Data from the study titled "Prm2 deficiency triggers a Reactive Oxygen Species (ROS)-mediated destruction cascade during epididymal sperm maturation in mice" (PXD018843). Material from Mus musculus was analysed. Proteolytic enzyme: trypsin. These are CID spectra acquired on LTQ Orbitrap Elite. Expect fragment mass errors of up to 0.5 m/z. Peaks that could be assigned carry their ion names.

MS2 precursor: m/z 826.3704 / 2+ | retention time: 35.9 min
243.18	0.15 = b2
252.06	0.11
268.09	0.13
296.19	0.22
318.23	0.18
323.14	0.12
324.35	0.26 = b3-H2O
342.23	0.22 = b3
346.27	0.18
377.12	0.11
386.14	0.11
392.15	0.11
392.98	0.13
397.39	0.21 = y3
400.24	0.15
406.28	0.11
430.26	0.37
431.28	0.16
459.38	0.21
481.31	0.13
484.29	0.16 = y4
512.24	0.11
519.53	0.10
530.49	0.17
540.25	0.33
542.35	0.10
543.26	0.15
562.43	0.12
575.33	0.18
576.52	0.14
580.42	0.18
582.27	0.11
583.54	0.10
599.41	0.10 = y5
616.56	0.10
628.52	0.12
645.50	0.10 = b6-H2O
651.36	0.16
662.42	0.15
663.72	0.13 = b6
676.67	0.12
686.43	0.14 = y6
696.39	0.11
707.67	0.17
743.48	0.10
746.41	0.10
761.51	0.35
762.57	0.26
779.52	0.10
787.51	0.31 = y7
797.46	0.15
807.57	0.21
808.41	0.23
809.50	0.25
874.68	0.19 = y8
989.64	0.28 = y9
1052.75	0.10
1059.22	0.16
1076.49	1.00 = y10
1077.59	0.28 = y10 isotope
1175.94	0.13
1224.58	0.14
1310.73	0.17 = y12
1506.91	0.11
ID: EIVSFSDSTSDSYSK
Probability correct: 99%
Formula: C70H106N16O30
Theoretical neutral mass: 1650.7261 Da
Mass error: +0.1 ppm
Cleavages seen: 10 of 14
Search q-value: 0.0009
Organism: Mus musculus